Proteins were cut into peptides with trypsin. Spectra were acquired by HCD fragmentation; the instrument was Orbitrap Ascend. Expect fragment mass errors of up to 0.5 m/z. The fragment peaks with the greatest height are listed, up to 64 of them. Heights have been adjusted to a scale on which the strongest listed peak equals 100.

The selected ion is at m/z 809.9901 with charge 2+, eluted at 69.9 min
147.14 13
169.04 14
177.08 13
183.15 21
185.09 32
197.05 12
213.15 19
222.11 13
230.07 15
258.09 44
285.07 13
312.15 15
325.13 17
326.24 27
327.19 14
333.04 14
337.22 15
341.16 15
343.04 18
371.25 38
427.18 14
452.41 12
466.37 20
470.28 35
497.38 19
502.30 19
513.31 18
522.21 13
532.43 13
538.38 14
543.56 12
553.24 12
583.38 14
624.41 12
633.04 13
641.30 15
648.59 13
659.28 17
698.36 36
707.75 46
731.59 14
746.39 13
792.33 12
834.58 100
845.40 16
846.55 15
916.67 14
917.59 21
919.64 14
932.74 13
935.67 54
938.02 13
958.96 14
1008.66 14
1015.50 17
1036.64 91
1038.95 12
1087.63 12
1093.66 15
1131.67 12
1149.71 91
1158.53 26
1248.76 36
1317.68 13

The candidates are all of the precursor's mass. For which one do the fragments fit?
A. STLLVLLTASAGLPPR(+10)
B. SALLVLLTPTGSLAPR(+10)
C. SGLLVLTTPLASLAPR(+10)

It is C, SGLLVLTTPLASLAPR(+10). Number of matched b and y ions: 5 for A, 3 for B and 13 for C.

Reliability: high
Assigned peaks:
834.58: y8
1149.71: y11
1036.64: y10
935.67: y9
258.09: b3
371.25: b4
1248.76: y12
470.28: b5
185.09: y1
917.59: y9-H2O
466.37: y4
583.38: b6
1131.67: y11-H2O
553.24: y5
624.41: y6